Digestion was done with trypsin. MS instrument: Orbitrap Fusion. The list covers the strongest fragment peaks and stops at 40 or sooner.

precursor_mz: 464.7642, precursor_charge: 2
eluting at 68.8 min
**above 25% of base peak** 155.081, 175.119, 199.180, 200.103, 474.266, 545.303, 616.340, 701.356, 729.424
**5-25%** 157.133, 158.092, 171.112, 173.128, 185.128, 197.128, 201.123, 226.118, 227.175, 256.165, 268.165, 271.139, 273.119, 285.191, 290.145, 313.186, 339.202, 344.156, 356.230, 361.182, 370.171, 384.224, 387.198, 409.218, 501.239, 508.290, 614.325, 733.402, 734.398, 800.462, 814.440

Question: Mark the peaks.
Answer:
175.119,y1+ +R
290.145,y2+ +D
361.182,y3+ +A
474.266,y4+ +L
545.303,y5+ +A
616.340,y6+ +A
729.424,y7+ +L
800.462,y8+ +A
200.103,b3+ +GAA
313.186,b4+ +L
384.224,b5+ +A
158.092,y1-NH3+
273.119,y2-NH3+
344.156,y3-NH3+
285.191,a4+
356.230,a5+
157.133,int. AL-CO
185.128,int. AL
256.165,int. AAL

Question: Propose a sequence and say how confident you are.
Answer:
  GAALAALADR (99%)

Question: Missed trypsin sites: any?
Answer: Missed sites: 0.